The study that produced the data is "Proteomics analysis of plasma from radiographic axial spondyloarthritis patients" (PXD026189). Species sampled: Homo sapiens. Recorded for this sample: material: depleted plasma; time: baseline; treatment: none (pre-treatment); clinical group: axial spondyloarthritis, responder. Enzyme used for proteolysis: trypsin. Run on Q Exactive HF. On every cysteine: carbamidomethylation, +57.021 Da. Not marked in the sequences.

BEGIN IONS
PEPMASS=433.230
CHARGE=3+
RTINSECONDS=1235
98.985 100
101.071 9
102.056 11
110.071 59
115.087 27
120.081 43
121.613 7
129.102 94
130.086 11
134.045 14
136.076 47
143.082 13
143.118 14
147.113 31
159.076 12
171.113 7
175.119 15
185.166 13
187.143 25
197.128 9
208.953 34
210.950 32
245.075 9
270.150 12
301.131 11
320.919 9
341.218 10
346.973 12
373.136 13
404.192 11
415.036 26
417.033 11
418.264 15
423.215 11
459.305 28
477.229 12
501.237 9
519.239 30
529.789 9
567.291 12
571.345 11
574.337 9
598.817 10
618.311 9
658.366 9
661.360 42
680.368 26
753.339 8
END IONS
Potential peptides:
1. TGTHGLLVKQED 99%
Modifications: none
Formula: C55H92N16O20
Calculated mass: 1296.6674 Da
Protein match: Alpha-2-macroglobulin (A2M, P01023)
Residues: 508-519
Observed mass: 1296.668 Da
Order not fixed by the main ion series: T3-L6, K9-E11
Peaks accounted for: 134.045 = y1 +D; 519.239 = y4 +KQE; 618.311 = y5 +V; 598.817 = y11^2; 159.076 = b2 +TG; 567.291 = b6; 680.368 = b7 +L; 245.075 = y2-H2O; 373.136 = y3-H2O; 501.237 = y4-H2O; 101.071 = immonium Q; 102.056 = immonium E; 110.071 = immonium H